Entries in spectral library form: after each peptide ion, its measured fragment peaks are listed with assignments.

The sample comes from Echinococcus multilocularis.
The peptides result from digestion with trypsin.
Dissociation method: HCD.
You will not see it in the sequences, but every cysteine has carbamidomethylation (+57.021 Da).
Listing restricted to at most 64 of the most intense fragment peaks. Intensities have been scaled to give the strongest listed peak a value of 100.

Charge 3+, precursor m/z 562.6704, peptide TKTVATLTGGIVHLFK
120.081	27	immonium F
129.066	6	?
129.102	50	y1-H2O
130.086	7	y1-NH3
133.043	14	?
136.076	16	?
143.118	23	?
147.113	11	y1
158.092	5	?
171.113	9	?
173.128	11	?
175.119	29	?
177.102	5	?
183.112	5	?
185.128	5	?
185.165	4	?
187.144	8	?
199.180	6	?
201.124	12	?
219.150	5	?
223.156	10	?
230.150	7	b2
235.107	8	?
244.093	6	?
251.151	19	b5^2+
271.177	9	?
288.203	100	?
290.081	8	?
294.181	5	y2
302.668	7	?
350.219	7	?
382.191	8	?
393.260	5	?
403.231	12	?
421.256	12	?
455.238	4	?
458.308	9	?
502.301	18	?
544.326	9	y4
552.297	13	?
577.345	5	?
584.341	7	b6-H2O
586.366	7	?
601.368	26	?
605.377	5	?
643.395	8	y5
657.405	15	?
665.380	8	?
666.387	10	?
667.381	6	?
730.411	9	?
740.441	7	?
751.382	5	?
769.403	9	?
793.438	7	?
799.471	5	b8-NH3
813.496	6	y7
862.474	6	?
870.525	13	y8
871.514	5	?
882.479	7	?
890.443	7	?
891.442	8	?
971.567	12	y9
ID confidence: 0.99